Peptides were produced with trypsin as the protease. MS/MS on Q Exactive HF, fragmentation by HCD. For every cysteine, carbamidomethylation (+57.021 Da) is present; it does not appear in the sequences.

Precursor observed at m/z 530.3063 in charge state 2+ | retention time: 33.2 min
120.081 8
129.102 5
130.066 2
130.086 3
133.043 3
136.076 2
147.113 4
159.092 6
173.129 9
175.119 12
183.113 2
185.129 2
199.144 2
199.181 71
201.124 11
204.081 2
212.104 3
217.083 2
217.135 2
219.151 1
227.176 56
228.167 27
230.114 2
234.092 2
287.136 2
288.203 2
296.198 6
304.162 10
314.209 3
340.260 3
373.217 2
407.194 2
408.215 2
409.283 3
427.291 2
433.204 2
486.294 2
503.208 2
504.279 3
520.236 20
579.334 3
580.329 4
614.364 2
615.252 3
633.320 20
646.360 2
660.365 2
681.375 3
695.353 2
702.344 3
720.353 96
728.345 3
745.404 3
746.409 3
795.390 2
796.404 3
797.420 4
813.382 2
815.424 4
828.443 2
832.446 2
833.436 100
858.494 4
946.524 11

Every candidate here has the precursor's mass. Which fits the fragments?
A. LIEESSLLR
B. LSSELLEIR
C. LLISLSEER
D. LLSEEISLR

Candidate C, LLISLSEER. The b and y ion matches total 5 for A, 4 for B, 11 for C and 7 for D.

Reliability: confident
Peak identities:
173.129 → internal-IS-CO
175.119 → y1+
183.113 → internal-IS-H2O
199.181 → a2+
201.124 → internal-IS
217.083 → internal-SE
227.176 → b2+
287.136 → y2-NH3+
296.198 → internal-LIS-H2O
304.162 → y2+
314.209 → internal-LIS
340.260 → b3+
408.215 → y7-H2O++
409.283 → b4-H2O+
427.291 → b4+
433.204 → y3+
503.208 → y4-NH3+
520.236 → y4+
633.320 → y5+
702.344 → y6-H2O+
720.353 → y6+
815.424 → y7-H2O+
833.436 → y7+
946.524 → y8+